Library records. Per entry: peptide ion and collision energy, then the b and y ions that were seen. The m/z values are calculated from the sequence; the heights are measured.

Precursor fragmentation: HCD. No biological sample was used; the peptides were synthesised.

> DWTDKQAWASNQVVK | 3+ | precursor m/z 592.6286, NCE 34
147.113,"76" [y1]
246.181,"28" [y2]
302.114,"40" [b2]
345.250,"8" [y3]
587.351,"8" [y5]
629.849,"16" [y11++]
674.383,"77" [y6]
737.886,"19" [y13++]
745.420,"100" [y7]
774.342,"9" [b6]
815.386,"6" [b14++]
845.379,"31" [b7]
931.500,"33" [y8]
1002.537,"33" [y9]
1130.595,"8" [y10]

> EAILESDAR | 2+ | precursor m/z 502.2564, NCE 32
175.119,"6" [y1]
201.087,"43" [b2]
246.156,"61" [y2]
314.171,"14" [b3]
345.674,"4" [y6++]
361.183,"5" [y3]
402.217,"1" [y7++]
427.255,"1" [b4]
448.215,"45" [y4]
556.298,"1" [b5]
577.258,"92" [y5]
690.342,"100" [y6]
803.426,"24" [y7]
874.463,"2" [y8]

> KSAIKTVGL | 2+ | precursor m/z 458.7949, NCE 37
132.102,"71" [y1]
189.123,"100" [y2]
216.134,"22" [b2]
287.171,"17" [b3]
288.192,"14" [y3]
315.203,"13" [b6++]
351.231,"7" [y7++]
389.239,"10" [y4]
400.255,"78" [b4]
517.334,"97" [y5]
528.350,"35" [b5]
629.398,"18" [b6]
630.419,"28" [y6]
701.456,"24" [y7]
728.466,"6" [b7]
785.488,"7" [b8]
788.488,"29" [y8]

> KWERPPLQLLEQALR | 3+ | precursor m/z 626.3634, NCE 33
158.094,"2" [b2++]
175.119,"17" [y1]
288.203,"4" [y2]
308.674,"1" [y5++]
315.182,"3" [b2]
349.193,"1" [b5++]
359.240,"4" [y3]
365.216,"1" [y6++]
397.719,"2" [b6++]
421.758,"1" [y7++]
444.224,"1" [b3]
454.261,"6" [b7++]
487.299,"13" [y4]
518.290,"19" [b8++]
574.832,"13" [b9++]
600.325,"3" [b4]
616.341,"24" [y5]
631.374,"6" [b10++]
639.382,"8" [y11++]
695.896,"3" [b11++]
697.378,"1" [b5]
717.433,"10" [y12++]
729.425,"21" [y6]
759.925,"1" [b12++]
781.954,"48" [y13++]
795.444,"1" [b13++]
842.509,"12" [y7]
874.994,"100" [y14++]
907.515,"4" [b7]
970.568,"4" [y8]
1035.573,"3" [b8]
1083.652,"1" [y9]
1148.657,"1" [b9]
1180.705,"1" [y10]
1277.758,"3" [y11]

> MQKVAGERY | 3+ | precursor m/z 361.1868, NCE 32
182.081,"4" [y1]
260.106,"5" [b2]
338.182,"12" [y2]
411.727,"5" [y7++]
487.270,"4" [b4]
524.246,"62" [y4]
595.283,"100" [y5]
694.352,"74" [y6]
822.447,"4" [y7]